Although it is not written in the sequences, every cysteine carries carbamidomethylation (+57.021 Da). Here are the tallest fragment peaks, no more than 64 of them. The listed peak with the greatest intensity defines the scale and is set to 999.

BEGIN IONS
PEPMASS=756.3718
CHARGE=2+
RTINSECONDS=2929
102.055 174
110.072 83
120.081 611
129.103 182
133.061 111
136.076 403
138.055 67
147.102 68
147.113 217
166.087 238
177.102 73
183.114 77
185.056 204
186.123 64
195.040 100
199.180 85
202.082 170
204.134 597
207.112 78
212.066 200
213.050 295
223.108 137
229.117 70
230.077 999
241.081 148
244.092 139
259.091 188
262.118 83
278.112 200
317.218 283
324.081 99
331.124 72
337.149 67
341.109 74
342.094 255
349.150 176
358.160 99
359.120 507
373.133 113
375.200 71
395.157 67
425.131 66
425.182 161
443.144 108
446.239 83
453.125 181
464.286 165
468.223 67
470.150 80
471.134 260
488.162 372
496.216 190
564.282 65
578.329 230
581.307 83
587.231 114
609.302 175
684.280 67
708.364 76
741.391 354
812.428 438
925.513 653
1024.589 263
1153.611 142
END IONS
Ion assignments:
147.113,y(1) +K
204.134,y(2) +G
317.218,y(3) +I
464.286,y(4) +F
578.329,y(5) +N
741.391,y(6) +Y
812.428,y(7) +A
925.513,y(8) +L
1024.589,y(9) +V
230.077,b(2) +DN
359.120,b(3) +E
488.162,b(4) +E
587.231,b(5) +V
129.103,y(1)-H2O
186.123,y(2)-H2O
212.066,b(2)-H2O
213.050,b(2)-NH3
341.109,b(3)-H2O
342.094,b(3)-NH3
470.150,b(4)-H2O
471.134,b(4)-NH3
202.082,a(2)
331.124,a(3)
229.117,internal-EV
241.081,internal-EE-H2O
244.092,internal-NE
259.091,internal-EE
262.118,internal-NF
278.112,internal-YN
349.150,internal-AYN
358.160,internal-EEV
373.133,internal-NEE
375.200,internal-NFI
425.182,internal-YNF
496.216,internal-AYNF
102.055,imm(E)
120.081,imm(F)
136.076,imm(Y)
Proposed peptide: DNEEVLAYNFIGK (very high)
Elemental formula: C68H102N16O23 | Calculated monoisotopic mass: 1510.7304 Da | Intensity explained: 78% | Bond coverage: 11 of 12 | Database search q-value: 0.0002 | Residues whose order the peaks leave open: D1-N2

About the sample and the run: Digest: trypsin. Instrument: Q Exactive HF (fragmentation by HCD).